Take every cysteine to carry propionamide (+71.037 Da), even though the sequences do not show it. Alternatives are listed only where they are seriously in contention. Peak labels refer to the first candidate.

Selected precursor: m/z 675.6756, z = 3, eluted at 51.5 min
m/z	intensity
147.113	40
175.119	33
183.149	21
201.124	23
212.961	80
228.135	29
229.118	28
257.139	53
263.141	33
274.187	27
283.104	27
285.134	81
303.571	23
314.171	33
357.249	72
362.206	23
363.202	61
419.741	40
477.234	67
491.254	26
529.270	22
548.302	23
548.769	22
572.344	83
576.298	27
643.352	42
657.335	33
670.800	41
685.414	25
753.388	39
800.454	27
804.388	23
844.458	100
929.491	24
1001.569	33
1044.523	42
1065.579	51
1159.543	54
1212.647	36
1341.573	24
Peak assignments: 147.113: y1, 357.249: y3, 572.344: y6, 685.414: y7, 800.454: y8, 929.491: y9, 1044.523: y10, 1159.543: y11, 263.141: b4^2, 753.388: b6, 491.254: b8^2, 548.769: b9^2, 670.800: b11^2
Candidate sequences:
  (fo)-RKPDEVLDDEDIGSAPLK, probability 60%

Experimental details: Species: Bos taurus. Sample conditions: strain: German Holstein; material: kidney cortex and medulla; medium: total mixed ration, 15% crude protein. Cleavage enzyme: trypsin. Instrument for these spectra: Q Exactive HF.